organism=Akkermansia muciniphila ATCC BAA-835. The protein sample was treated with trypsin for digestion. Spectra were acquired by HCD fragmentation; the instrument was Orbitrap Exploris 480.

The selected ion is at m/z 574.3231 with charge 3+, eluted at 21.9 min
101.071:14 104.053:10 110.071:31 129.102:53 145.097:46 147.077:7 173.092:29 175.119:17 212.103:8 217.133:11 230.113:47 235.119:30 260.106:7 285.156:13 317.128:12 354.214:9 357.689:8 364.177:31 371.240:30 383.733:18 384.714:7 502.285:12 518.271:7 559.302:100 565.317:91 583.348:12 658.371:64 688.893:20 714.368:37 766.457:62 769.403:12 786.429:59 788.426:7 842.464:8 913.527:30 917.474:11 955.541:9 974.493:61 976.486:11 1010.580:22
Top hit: TDKPNPLLKPWQQR
P(correct): 0.90
PTMs: none
Monoisotopic mass: 1719.9420 Da
Source protein: Uncharacterized protein (Amuc_0364, B2UMZ7)
Residues: 292-305
Residues whose order the peaks leave open: T1-K3, P4-N5, P6-L7, P10-Q13
Ion assignments: 101.071 is immonium Q, 173.092 is b_3++, 175.119 is y_1+, 357.689 is y_5++, 583.348 is y_9++, 688.893 is y_11++, 714.368 is y_5+, 842.464 is y_6+, 955.541 is y_7+
Apparently also in the isolation window: TAGMQVGMPVR, charge 2, m/z 573.79; its peaks: 230.113 is b_3+, 371.240 is y_3+, 502.285 is y_4+, 559.302 is y_5+, 658.371 is y_6+, 786.429 is y_7+, 917.474 is y_8+, 974.493 is y_9+